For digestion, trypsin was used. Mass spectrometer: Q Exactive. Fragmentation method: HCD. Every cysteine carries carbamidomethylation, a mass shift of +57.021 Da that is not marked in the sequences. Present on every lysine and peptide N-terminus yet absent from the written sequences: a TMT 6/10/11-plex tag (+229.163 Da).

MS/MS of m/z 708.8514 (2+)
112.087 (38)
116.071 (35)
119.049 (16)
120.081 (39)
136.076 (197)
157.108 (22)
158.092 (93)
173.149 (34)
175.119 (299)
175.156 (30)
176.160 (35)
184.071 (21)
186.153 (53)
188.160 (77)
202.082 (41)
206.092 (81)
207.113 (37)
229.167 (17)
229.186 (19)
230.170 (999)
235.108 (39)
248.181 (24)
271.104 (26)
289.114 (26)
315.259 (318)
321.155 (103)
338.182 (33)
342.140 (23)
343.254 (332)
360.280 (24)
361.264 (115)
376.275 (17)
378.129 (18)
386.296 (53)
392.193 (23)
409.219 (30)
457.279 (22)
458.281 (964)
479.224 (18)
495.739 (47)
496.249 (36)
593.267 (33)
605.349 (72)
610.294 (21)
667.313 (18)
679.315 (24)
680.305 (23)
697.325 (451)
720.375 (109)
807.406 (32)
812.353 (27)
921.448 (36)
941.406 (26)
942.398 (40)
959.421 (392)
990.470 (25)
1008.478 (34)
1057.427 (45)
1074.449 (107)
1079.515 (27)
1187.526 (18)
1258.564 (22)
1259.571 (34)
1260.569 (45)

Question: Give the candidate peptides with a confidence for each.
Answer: IN[Deamidated]FDSNSAYR (99%)

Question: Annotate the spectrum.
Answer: 230.170 intact tag, 458.281 b2+, 697.325 y6+, 959.421 y8+, 343.254 b1+, 315.259 a1+, 175.119 y1+, 136.076 Y immonium, 720.375 b4+, 1074.449 y9+, 321.155 y2-NH3+, 158.092 y1-NH3+, 605.349 b3+, 1057.427 y9-NH3+, 202.082 int SN, 942.398 y8-NH3+, 235.108 int AY, 120.081 F immonium, 112.087 R-NH3 immonium, 207.113 int AY-CO, 496.249 y4+, 921.448 b6+, 1008.478 b7+, 338.182 y2+, 593.267 y5-NH3+, 807.406 b5+, 409.219 y3+, 812.353 y7+, 1079.515 b8+, 941.406 y8-H2O+, 271.104 int SNS-H2O, 289.114 int SNS, 990.470 b7-H2O+, 679.315 y6-H2O+, 392.193 y3-NH3+, 680.305 y6-NH3+, 157.108 y1-H2O+, 610.294 y5+, 184.071 int SN-H2O, 378.129 int N[Deamidated]FD, 479.224 y4-NH3+

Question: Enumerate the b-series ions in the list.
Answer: b1, b2, b3, b4, b5, b6, b7 and b8.

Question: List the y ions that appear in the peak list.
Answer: y1, y2, y3, y4, y5, y6, y7, y8 and y9.